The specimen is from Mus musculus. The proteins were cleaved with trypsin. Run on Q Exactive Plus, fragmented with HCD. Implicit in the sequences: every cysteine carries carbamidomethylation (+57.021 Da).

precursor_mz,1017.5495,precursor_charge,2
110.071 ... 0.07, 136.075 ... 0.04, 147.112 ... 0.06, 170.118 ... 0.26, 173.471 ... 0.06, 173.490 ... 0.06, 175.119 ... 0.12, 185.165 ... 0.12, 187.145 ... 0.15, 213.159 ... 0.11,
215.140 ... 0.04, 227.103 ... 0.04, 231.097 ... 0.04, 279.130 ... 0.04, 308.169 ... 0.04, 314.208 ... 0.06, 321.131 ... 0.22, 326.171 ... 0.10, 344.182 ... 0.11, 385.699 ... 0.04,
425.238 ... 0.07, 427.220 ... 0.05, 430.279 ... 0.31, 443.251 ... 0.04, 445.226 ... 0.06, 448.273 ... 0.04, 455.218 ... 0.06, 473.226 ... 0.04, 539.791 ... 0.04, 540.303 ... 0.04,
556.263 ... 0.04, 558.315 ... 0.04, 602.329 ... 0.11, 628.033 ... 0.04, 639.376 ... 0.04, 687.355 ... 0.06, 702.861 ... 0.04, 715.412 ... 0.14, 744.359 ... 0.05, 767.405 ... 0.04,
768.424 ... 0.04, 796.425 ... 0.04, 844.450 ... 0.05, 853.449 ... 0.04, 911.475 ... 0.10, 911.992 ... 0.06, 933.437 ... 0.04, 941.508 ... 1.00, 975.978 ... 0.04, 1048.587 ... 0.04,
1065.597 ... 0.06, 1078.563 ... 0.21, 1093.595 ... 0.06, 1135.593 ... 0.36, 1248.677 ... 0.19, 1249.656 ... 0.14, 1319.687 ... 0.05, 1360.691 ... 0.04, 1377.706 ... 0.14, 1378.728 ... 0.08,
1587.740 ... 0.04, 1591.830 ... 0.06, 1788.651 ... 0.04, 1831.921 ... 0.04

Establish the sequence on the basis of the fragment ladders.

The neutral mass calculated from the precursor m/z 1017.5495 and charge 2+ is 2033.084 Da.

y series, C-terminal end first, starting from the mass of water plus a proton (19.018):
y1 175.119: +156.101 = R
y 430.279: +255.160 = a mass that would fit R + V
y 602.329: +172.050 = a mass that would fit D + G
y 715.412: +113.083 = L/I
y 844.450: +129.038 = E
y 941.508: +97.058 = P
y 1078.563: +137.055 = H
y 1135.593: +57.030 = G
y 1248.677: +113.084 = L/I
y 1377.706: +129.029 = E
y 1591.830: +214.124 = a mass that would fit L/I + T
Step from the last y ion to MH+: 442.26 = a gap, not read here

From the N-terminus, the b series, with one proton (1.007) as its origin:
b2 213.159: +212.152 = a mass that would fit L/I + V
b3 314.208: +101.049 = T
b4 443.251: +129.043 = E
b 1093.595: +650.344 = a gap, not read here
b 1319.687: +226.092 = a mass that would fit E + P

So far the sequence reads [212.152]TE[214.124]ELGHPEL[172.050][255.160]R, with masses in place of the unread parts. Read L as L or I.

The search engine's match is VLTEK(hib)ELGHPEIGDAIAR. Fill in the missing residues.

- VL: calculated 212.152, observed 212.152
- K(hib): calculated 214.132, observed 214.124
- GD: calculated 172.048, observed 172.050
- AIA: calculated 255.158, observed 255.160
Total: 2033.079 Da calculated, 2033.084 Da from the precursor.

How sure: strong
Assigned peaks: 175.119 = y1; 430.279 = y4; 602.329 = y6; 715.412 = y7; 844.450 = y8; 941.508 = y9; 1078.563 = y10; 539.791 = y10^2; 1135.593 = y11; 1248.677 = y12; 1377.706 = y13; 1591.830 = y14; 796.425 = y14^2; 911.475 = y16^2; 213.159 = b2; 314.208 = b3; 443.251 = b4; 1093.595 = b9; 1319.687 = b11; 1360.691 = y13-NH3; 425.238 = b4-H2O; 639.376 = b5-H2O; 768.424 = b6-H2O; 185.165 = a2; 1065.597 = a9; 187.145 = LT-CO internal; 215.140 = LT internal; 227.103 = PE internal; 231.097 = TE internal; 326.171 = EK(hib)-H2O internal; 344.182 = EK(hib) internal; 455.218 = EK(hib)E-H2O internal; 473.226 = EK(hib)E internal; 558.315 = LTEK(hib) internal; 110.071 = imm. H